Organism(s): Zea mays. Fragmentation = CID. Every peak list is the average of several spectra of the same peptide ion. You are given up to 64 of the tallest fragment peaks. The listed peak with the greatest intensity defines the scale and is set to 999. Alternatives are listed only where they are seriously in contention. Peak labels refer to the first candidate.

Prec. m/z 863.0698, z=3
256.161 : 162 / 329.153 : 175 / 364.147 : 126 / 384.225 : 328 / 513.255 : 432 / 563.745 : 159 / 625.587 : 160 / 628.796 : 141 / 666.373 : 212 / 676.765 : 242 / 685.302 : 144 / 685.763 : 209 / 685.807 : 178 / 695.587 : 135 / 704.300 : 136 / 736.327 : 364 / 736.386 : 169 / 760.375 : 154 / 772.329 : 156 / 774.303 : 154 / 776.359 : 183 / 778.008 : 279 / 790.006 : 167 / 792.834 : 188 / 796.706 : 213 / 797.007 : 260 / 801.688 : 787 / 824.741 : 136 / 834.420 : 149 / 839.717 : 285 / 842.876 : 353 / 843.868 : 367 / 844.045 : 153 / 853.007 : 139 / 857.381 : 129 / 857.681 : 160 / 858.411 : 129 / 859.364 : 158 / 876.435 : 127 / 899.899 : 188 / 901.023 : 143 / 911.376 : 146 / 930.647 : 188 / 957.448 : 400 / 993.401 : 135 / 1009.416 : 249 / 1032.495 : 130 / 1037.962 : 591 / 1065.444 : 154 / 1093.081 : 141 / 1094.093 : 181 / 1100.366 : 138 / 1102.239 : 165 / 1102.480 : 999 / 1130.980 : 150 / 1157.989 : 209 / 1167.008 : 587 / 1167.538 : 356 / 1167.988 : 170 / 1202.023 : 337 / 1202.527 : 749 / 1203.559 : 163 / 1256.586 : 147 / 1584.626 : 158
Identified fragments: {"b3": 256.161, "b4": 384.225, "b5": 513.255, "y12(2+)": 685.302, "y12(2+)+i": 685.807, "y6": 736.386, "b7-18": 772.329, "y19(3+)": 778.008, "y20(3+)": 801.688, "y14(2+)": 842.876, "precursor-17(3+)": 857.381, "b9": 1032.495, "y17(2+)": 1037.962, "y18(2+)": 1102.480, "y19-17(2+)": 1157.989, "y10": 1167.538, "y20(2+)": 1202.023, "y20(2+)+i": 1202.527}
Proposed sequence: AIAQEYNIEWDSSNTEAEFNKK
How sure: 0.90
Modified residues: none | Elemental formula: C113H167N29O41 | Backbone bonds with an ion: 9 of 21 | Stretches of unproven order: A1-I2, Y6-I8, D11-S12, S13-E16, A17-K22